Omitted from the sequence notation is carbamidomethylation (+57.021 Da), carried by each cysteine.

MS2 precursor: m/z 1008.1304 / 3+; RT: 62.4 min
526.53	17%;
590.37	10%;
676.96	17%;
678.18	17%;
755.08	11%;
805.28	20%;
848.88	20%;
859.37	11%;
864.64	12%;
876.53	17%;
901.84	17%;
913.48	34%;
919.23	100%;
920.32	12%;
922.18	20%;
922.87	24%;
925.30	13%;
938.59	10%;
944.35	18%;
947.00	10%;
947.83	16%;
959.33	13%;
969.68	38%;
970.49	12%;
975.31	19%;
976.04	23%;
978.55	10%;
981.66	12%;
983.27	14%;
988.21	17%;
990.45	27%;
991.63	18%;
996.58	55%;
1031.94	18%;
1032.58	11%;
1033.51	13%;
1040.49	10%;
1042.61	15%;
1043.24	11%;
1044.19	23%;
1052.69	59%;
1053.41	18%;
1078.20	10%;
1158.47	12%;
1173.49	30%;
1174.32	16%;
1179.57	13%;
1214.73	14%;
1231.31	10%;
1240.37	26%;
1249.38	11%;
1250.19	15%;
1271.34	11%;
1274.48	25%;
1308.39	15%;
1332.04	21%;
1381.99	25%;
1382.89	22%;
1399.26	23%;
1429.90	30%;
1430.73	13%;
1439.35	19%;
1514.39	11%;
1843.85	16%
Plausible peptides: {"TGS(+79.97)SICGSLNTLQDSLEFINQDSNTLK": "40%", "TGSS(+79.97)ICGSLNTLQDSLEFINQDSNTLK": "35%", "T(+79.97)GSSICGSLNTLQDSLEFINQDSNTLK": "10%", "TGSSICGS(+79.97)LNTLQDSLEFINQDSNTLK": "10%"}
Source protein: Folliculin-interacting protein 1 (Fnip1, Q68FD7)
Position in protein: 167-193
Neutral mass: 3021.369 Da
Matched peaks under the best match: 590.37: y10++ | 676.96: y6+ | 755.08: y13++ | 805.28: y7+ | 848.88: b16-H2O++ | 876.53: y15++ | 913.48: b17-H2O++ | 919.23: y8+ | 920.32: y8+ isotope | 922.18: b17++ | 947.00: b18-H3PO4++ | 959.33: b10-H3PO4+ | 975.31: precursor-H3PO4+++ | 983.27: y17++ | 1040.49: y18++ | 1052.69: b19++ | 1158.47: b11+ | 1173.49: b21++ or b12-H3PO4+ | 1179.57: y10+ | 1231.31: b22++ | 1249.38: y22++ | 1271.34: b12+ | 1274.48: b23++ | 1308.39: y11+ | 1381.99: b25++ | 1399.26: b13+ | 1429.90: b26-H2O++ | 1514.39: b14+

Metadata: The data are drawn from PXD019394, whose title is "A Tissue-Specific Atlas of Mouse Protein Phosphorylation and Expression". The sample under study is from Mus musculus. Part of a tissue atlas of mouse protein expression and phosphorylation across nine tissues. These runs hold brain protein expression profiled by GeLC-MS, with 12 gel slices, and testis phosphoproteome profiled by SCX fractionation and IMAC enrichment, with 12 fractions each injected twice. Sample conditions: run type: fraction series; material: testis; extract: phosphopeptides, SCX-IMAC enrichment; fraction: 3. Enzymatic digestion was performed using trypsin. Tandem mass spectra were obtained on LTQ Orbitrap by means of CID fragmentation. Fragment masses are of low resolution, good to about 0.5 m/z.